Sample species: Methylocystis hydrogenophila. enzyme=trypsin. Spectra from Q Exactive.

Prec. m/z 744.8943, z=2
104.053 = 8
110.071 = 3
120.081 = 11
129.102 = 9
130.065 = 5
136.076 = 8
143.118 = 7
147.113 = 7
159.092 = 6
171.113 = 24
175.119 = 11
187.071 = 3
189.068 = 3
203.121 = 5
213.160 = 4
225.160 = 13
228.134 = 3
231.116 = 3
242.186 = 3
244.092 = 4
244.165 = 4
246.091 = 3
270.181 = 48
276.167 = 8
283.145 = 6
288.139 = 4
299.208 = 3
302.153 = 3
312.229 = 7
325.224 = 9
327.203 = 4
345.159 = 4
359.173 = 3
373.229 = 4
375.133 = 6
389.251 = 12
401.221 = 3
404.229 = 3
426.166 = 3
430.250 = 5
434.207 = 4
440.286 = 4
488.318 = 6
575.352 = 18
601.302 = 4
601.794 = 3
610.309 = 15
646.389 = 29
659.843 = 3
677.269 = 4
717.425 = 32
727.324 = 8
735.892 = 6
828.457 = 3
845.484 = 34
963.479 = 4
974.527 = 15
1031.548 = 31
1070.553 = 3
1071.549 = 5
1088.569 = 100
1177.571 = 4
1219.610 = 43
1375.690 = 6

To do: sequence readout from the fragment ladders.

A neutral mass of 1487.774 Da follows from the precursor at m/z 744.8943 with charge 2+.

Series: y; read from: C-terminus; start: water plus a proton (19.018):
y1 175.119: +156.101 = R
y2 276.167: +101.048 = T
y3 389.251: +113.084 = L/I
y4 488.318: +99.067 = V
y5 575.352: +87.034 = S
y6 646.389: +71.037 = A
y7 717.425: +71.036 = A
y8 845.484: +128.059 = Q
y9 974.527: +129.043 = E
y10 1031.548: +57.021 = G
y11 1088.569: +57.021 = G
y12 1219.610: +131.041 = M
y14 1375.690: +156.080 = a gap that could be G + V
Remaining mass between the last y ion and MH+: 113.09 = L/I

b series | from N-terminus | start H+ (1.007):
b2 171.113: +170.106 = a gap that could be A + V, or G + L/I
b3 270.181: +99.068 = V
b4 401.221: +131.040 = M

Given the precursor mass, the b ion at 171.113 and the y ion at 1375.690 break bonds that are 57.01 apart: G

The peptide comes out as IGVMGGEQAASVLTR, calculated mass 1487.777 Da. These steps cannot tell L from I.

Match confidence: 99%
Annotated peaks: 175.119: y(1), 276.167: y(2), 389.251: y(3), 488.318: y(4), 575.352: y(5), 646.389: y(6), 717.425: y(7), 845.484: y(8), 974.527: y(9), 1031.548: y(10), 1088.569: y(11), 1219.610: y(12), 610.309: y(12) 2+, 659.843: y(13) 2+, 1375.690: y(14), 171.113: b(2), 270.181: b(3), 401.221: b(4), 828.457: y(8)-NH3, 1070.553: y(11)-H2O, 1071.549: y(11)-NH3, 601.302: y(12)-H2O 2+, 601.794: y(12)-NH3 2+, 143.118: a(2), 242.186: a(3), 373.229: a(4), 735.892: precursor-H2O 2+, 187.071: int. GE, 189.068: int. MG, 203.121: int. VM-CO, 213.160: int. VL, 231.116: int. VM, 244.092: int. GGE, 246.091: int. MGG, 288.139: int. GVM, 345.159: int. GVMG, 375.133: int. MGGE, 104.053: imm. M